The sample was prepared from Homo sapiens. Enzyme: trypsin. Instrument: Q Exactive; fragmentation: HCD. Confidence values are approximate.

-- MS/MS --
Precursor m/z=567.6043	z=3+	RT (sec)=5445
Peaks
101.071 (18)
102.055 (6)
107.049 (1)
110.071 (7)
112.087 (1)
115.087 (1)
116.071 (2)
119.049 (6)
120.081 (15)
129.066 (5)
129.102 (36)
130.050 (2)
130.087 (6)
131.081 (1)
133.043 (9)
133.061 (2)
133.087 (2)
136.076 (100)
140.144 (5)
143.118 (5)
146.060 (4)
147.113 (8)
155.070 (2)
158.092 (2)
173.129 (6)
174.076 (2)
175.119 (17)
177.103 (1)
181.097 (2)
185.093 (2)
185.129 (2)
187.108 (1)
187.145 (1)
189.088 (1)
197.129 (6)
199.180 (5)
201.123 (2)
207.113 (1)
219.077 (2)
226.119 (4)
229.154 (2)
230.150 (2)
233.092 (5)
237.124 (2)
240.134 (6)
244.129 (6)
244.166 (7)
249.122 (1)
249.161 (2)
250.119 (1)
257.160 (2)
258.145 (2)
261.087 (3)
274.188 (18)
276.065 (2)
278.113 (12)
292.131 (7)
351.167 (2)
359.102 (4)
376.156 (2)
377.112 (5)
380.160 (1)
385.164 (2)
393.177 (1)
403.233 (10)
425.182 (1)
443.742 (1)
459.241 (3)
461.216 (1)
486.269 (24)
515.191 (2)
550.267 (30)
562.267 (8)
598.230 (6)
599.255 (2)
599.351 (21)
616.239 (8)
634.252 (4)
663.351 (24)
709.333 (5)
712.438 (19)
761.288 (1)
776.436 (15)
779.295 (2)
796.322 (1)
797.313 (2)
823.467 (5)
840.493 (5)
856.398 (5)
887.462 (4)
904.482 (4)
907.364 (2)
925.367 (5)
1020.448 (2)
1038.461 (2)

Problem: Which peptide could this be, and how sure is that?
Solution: EKC[+57.0215]DTYQLIM[+15.9949]EVR (99%)

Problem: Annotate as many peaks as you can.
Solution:
* 101.071 = Q immonium
* 102.055 = a1
* 112.087 = R-NH3 immonium
* 133.043 = C(cam) immonium
* 136.076 = Y immonium
* 158.092 = y1-NH3
* 175.119 = y1
* 230.150 = a2
* 240.134 = b2-H2O
* 257.160 = y2-NH3
* 258.145 = b2
* 274.188 = y2
* 276.065 = int(C[+57.0215]D)
* 292.131 = int(YQ)
* 359.102 = int(C[+57.0215]DT-H2O)
* 376.156 = int(M[+15.9949]EV)
* 377.112 = int(C[+57.0215]DT)
* 393.177 = int(TYQ)
* 403.233 = y3
* 443.742 = y7-H2O++
* 486.269 = y4-CH4SO
* 515.191 = b4-H2O
* 550.267 = y4
* 599.351 = y5-CH4SO
* 616.239 = b5-H2O
* 634.252 = b5
* 663.351 = y5
* 712.438 = y6-CH4SO
* 776.436 = y6
* 797.313 = b6
* 840.493 = y7-CH4SO
* 887.462 = y7-NH3
* 907.364 = b7-H2O
* 925.367 = b7
* 1020.448 = b8-H2O
* 1038.461 = b8

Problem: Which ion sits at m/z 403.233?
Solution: What appears at m/z 403.233 is y3, namely the last 3 residues (EVR), charge 1+.

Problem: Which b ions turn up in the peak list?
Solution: b2, b5, b6, b7 and b8.